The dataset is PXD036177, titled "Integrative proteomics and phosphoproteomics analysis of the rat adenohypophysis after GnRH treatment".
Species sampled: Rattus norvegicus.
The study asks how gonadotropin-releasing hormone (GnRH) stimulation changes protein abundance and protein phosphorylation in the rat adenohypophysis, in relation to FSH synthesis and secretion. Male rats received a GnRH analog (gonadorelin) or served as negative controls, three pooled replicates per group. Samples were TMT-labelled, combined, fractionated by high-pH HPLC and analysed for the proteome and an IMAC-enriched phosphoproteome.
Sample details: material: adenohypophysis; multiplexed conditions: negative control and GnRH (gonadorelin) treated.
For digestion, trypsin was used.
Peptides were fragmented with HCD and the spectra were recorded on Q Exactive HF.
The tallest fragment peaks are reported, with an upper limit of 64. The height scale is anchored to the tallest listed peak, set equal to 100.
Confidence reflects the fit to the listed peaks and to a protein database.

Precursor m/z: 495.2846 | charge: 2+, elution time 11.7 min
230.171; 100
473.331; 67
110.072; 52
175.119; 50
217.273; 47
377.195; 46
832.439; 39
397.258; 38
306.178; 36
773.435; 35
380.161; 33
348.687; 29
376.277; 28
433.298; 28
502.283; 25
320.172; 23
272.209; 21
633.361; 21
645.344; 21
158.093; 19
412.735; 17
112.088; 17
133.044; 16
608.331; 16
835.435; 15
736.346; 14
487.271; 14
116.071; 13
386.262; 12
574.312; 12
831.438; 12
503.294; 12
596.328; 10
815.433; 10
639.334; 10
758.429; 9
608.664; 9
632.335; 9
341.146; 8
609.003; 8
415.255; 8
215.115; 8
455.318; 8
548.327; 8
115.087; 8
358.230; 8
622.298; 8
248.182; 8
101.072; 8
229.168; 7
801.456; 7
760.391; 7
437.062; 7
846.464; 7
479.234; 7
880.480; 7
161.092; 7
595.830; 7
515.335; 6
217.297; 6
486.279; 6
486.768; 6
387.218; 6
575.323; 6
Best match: [TMT6plex]-QESALGR - 0.99
Modified residues: a TMT 6/10/11-plex tag on the N-terminus; Molecular formula: C38[13C]4H73N12[15N]O14; Theoretical neutral mass: 988.5504 Da; Explained intensity: 26%; Backbone bonds with an ion: 6 of 6; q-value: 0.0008; Order taken from the database: none
Peaks accounted for: {"Q immonium": 101.07, "R-NH3 immonium": 112.09, "y1-NH3": 158.09, "y1": 175.12, "y2-NH3": 215.12, "cleaved tag": 230.17, "b1": 358.23, "p-H2O^2": 486.28, "p-NH3^2": 486.77, "b2": 487.27, "y5": 503.29, "b3": 574.31, "y6": 632.34, "b4": 645.34, "b5": 758.43, "b6": 815.43}